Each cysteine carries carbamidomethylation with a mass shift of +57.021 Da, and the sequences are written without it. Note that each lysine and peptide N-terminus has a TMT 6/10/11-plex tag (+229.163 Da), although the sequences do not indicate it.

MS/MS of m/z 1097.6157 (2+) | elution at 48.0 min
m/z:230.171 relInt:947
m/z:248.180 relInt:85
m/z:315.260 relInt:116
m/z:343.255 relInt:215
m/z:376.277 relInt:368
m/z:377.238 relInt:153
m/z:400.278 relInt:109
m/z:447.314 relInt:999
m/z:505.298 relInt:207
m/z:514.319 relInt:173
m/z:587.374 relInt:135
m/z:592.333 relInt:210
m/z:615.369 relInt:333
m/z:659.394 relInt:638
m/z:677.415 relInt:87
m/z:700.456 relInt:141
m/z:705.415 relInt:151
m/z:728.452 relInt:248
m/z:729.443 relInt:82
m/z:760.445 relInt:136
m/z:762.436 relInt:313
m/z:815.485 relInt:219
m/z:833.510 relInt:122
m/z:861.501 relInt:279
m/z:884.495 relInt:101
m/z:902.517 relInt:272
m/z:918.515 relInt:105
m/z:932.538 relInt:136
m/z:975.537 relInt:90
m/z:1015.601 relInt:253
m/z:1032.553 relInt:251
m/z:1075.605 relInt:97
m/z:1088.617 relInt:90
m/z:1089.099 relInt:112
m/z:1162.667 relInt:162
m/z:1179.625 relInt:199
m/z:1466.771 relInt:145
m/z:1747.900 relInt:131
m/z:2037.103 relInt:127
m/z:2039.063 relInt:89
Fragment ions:
376.277 y1
447.314 y2
659.394 y4
760.445 y5
918.515 y7
975.537 y8
1032.553 y9
1179.625 y10
1466.771 y13
343.255 b1
400.278 b2
514.319 b3
615.369 b4
728.452 b5
815.485 b6
902.517 b7
1015.601 b8
1162.667 b9
1747.900 b16
315.260 a1
587.374 a4
700.456 a5
1088.617 parent-H2O(2+)
1089.099 parent-NH3(2+)
230.171 whole tag
Rank 1: LGNTISSLFGGGTTPDAK (very high)
Calculated mass: 2193.2047 Da; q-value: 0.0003; From protein: Hypoxia up-regulated protein 1 (HYOU1, Q9Y4L1); Location: 577-594; Precursor neutral mass: 2193.217 Da

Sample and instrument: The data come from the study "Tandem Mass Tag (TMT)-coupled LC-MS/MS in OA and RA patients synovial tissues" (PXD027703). Taxon: Homo sapiens. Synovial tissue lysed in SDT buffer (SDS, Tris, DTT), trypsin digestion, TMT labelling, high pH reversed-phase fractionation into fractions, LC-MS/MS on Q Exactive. Sample details: run type: fraction series; material: synovial tissue; mixed groups: rheumatoid arthritis pools and osteoarthritis pools; extract: high pH reversed-phase peptide fraction. Protease for the digest: trypsin. The fragmentation method was HCD, and the measurements were made on Q Exactive.